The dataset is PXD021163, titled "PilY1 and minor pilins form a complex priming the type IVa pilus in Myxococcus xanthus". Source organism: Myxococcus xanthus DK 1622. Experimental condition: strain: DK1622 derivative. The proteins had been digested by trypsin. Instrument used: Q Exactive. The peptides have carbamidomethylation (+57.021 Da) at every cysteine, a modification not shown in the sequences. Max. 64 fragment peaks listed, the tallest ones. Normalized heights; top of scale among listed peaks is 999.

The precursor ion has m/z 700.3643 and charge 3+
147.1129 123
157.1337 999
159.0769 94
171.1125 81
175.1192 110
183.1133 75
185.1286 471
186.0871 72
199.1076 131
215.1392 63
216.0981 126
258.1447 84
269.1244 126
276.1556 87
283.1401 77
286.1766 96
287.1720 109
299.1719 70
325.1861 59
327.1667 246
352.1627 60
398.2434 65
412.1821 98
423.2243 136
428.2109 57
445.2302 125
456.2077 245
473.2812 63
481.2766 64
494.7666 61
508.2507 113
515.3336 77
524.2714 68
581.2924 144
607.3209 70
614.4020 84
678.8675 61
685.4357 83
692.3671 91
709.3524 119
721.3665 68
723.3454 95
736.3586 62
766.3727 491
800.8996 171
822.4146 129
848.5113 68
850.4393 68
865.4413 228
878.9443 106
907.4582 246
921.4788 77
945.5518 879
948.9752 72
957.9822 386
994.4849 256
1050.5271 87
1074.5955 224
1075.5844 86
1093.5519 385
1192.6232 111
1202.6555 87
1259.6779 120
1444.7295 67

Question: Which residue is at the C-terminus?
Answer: Lysine (K).

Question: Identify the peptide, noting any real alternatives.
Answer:
- ALTGGVGVDHVVEVGGAGTFEK	99%

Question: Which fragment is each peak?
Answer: 147.1129 = y(1); 157.1337 = a(2); 159.0769 = internal TG; 185.1286 = b(2); 186.0871 = internal GGA; 215.1392 = internal LT; 216.0981 = internal TGG; 258.1447 = y(2)-H2O; 276.1556 = y(2); 286.1766 = b(3); 325.1861 = b(4)-H2O; 352.1627 = internal VDH; 423.2243 = y(3); 445.2302 = b(10)-H2O++; 481.2766 = b(6)-H2O; 494.7666 = b(11)-H2O++; 524.2714 = y(4); 581.2924 = y(5); 709.3524 = y(7); 766.3727 = y(8); 800.8996 = y(16)++; 850.4393 = y(17)++; 865.4413 = y(9); 878.9443 = y(18)++; 907.4582 = b(10); 948.9752 = y(20)-H2O++; 957.9822 = y(20)++; 994.4849 = y(10); 1093.5519 = y(11); 1192.6232 = y(12)